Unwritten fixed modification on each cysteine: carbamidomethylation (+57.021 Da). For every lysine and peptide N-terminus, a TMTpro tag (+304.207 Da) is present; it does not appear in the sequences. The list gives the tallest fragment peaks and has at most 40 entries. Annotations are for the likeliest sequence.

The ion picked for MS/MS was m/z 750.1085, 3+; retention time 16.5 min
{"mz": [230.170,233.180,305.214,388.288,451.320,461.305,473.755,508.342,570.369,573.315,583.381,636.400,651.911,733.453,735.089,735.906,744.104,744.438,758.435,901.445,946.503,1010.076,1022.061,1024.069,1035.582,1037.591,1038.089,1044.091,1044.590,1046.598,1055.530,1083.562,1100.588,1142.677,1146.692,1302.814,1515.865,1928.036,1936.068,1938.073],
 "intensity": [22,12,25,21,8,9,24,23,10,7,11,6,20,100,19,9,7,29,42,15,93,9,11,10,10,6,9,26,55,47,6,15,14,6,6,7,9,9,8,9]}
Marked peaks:
  451.320 y_1 +K
  508.342 y_2 +G
  636.400 y_3 +Q
  733.453 y_4 +P
  583.381 y_5++ +K
  1302.814 y_6 +H
  651.911 y_6++
  946.503 b_8
  473.755 b_8++
  1083.562 b_9 +H
  1515.865 b_10 +K
  758.435 b_10++
  744.104 p-H2O+++
  744.438 p-NH3+++
  570.369 int(HK)
  305.214 intact tag
Matches:
1) GGR(me2)GGGGDHKPQGK, probability 0.35

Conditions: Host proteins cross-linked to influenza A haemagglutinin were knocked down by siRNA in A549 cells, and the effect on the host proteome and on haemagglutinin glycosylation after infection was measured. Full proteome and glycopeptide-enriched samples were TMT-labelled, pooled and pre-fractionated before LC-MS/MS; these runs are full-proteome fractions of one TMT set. Sample details: organism: Homo sapiens; influenza A virus; strain: A549; material: cells; fraction: F14. Peptides were generated by digestion with trypsin. Fragmentation used: HCD.